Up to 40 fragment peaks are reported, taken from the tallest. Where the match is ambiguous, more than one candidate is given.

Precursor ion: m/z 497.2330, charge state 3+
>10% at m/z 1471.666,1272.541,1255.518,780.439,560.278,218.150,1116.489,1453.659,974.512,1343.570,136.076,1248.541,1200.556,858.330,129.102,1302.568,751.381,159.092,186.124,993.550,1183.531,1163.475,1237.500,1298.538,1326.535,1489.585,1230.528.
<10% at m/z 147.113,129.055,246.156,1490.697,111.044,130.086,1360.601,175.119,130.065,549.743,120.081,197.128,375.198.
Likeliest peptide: QISQAYEVLSDAK and a calcium ion in place of two protons (+37.947 Da), position not fixed by the fragments, 0.25; or another sequence or form, 0.75
Measured neutral mass: 1488.677 Da
Fragment matches:
1272.54,b11
1255.52,b11-NH3
218.15,y2
1343.57,b12
136.08,imm. Y
1248.54,y11
858.33,b7
129.10,y1-H2O
1230.53,y11-H2O
147.11,y1
130.09,y1-NH3

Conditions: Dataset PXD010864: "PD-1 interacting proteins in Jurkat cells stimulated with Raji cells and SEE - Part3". The sample comes from Homo sapiens. Sample conditions: strain: Jurkat T cells with Raji B cells; material: cell lysate; extract: Strep-Tactin affinity purification of PD-1 complexes. Protease: trypsin. Instrument used: Orbitrap Fusion Lumos. Peaks come from MaxQuant's processed lists, in which most multiply charged fragments are given as 1+.